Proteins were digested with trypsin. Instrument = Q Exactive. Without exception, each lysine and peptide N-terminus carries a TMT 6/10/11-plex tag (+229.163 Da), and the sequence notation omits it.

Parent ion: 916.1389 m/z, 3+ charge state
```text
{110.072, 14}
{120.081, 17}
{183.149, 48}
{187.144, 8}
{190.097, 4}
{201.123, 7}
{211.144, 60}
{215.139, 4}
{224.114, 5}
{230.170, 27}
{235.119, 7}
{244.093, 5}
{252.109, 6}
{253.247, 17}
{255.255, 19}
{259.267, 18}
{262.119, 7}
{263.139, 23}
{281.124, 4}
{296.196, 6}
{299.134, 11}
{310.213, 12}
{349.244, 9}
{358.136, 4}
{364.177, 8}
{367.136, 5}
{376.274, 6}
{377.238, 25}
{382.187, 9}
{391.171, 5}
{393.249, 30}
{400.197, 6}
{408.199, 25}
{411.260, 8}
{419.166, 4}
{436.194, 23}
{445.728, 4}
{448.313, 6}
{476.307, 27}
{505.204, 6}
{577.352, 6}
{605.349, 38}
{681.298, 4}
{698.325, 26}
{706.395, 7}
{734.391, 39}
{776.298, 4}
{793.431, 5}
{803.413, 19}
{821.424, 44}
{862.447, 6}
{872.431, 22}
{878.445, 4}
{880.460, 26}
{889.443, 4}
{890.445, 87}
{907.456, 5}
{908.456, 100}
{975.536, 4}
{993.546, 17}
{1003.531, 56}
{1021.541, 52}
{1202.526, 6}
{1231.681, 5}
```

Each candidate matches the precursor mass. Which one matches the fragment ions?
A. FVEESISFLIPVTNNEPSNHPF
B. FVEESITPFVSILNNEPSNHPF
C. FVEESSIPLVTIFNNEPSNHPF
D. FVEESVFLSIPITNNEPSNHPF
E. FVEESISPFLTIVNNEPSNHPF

The answer is C.

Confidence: 99%
Explained peaks: [(908.456, "b6"), (890.445, "b6-H2O"), (211.144, "internal IP"), (1003.531, "b7-H2O"), (1021.541, "b7"), (183.149, "internal IP-CO"), (821.424, "b5"), (734.391, "b4"), (605.349, "b3"), (476.307, "b2"), (230.170, "cleaved tag"), (698.325, "y6"), (880.460, "a6"), (377.238, "b1"), (263.139, "y2"), (436.194, "internal PSNH"), (803.413, "b5-H2O"), (993.546, "a7"), (120.081, "immonium F"), (110.072, "immonium H"), (310.213, "internal PLV"), (299.134, "internal PSN"), (349.244, "a1"), (382.187, "y3-H2O"), (187.144, "internal TI-CO"), (411.260, "internal SIPL"), (201.123, "internal SI"), (235.119, "internal HP"), (706.395, "a4"), (262.119, "internal FN"), (252.109, "internal NH"), (448.313, "a2"), (577.352, "a3"), (1202.526, "y10"), (505.204, "internal FNNE"), (400.197, "y3"), (793.431, "a5"), (244.093, "internal NE"), (224.114, "internal NH-CO"), (1231.681, "b9"), (681.298, "y6-NH3"), (281.124, "internal PSN-H2O"), (215.139, "internal TI"), (358.136, "internal NNE")]